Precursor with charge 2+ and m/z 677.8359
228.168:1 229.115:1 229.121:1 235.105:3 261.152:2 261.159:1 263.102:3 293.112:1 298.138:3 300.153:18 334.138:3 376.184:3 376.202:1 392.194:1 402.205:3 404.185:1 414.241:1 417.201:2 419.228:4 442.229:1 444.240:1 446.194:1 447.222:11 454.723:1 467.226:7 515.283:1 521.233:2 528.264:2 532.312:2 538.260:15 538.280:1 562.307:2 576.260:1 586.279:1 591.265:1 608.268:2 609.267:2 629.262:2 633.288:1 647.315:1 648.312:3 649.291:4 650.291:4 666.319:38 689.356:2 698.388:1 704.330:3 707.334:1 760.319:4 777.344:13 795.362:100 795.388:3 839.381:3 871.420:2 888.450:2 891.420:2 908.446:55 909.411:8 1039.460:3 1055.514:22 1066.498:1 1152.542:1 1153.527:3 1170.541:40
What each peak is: 467.226 (y3) | 538.260 (y4) | 666.319 (y5) | 795.362 (y6) | 908.446 (y7) | 454.723 (y7++) | 1055.514 (y8) | 528.264 (y8++) | 1170.541 (y9) | 300.153 (b3) | 447.222 (b4) | 689.356 (b6) | 888.450 (b8) | 521.233 (y4-NH3) | 648.312 (y5-H2O) | 649.291 (y5-NH3) | 777.344 (y6-H2O) | 891.420 (y7-NH3) | 1152.542 (y9-H2O) | 1153.527 (y9-NH3) | 871.420 (b8-NH3) | 419.228 (a4) | 235.105 (internal AY) | 261.159 (internal FI) | 263.102 (internal DF) | 293.112 (internal YE) | 376.184 (internal LDF) | 442.229 (internal IEQA)
Assignment: ALDFIEQAYER
Match confidence: 99%
Alternative assignments: none found
Mods: none; Elemental formula: C61H91N15O20; Calculated mass: 1353.6565 Da; Precursor error: +0.6 ppm; Bonds covered: 7 of 10; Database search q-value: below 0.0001; Order not shown by the fragments: A1-L2, Y9-R11
Likely also present: DSIEAMVSEMNK, 2+, precursor 677.30. Ions: 392.194 (y3) | 608.268 (y5) | 707.334 (y6) | 909.411 (y8)

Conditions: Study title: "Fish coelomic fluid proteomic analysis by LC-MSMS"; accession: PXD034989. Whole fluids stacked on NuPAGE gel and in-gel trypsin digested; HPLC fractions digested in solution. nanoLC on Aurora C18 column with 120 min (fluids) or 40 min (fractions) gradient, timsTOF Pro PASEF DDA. enzyme=trypsin. Instrument | timsTOF Pro.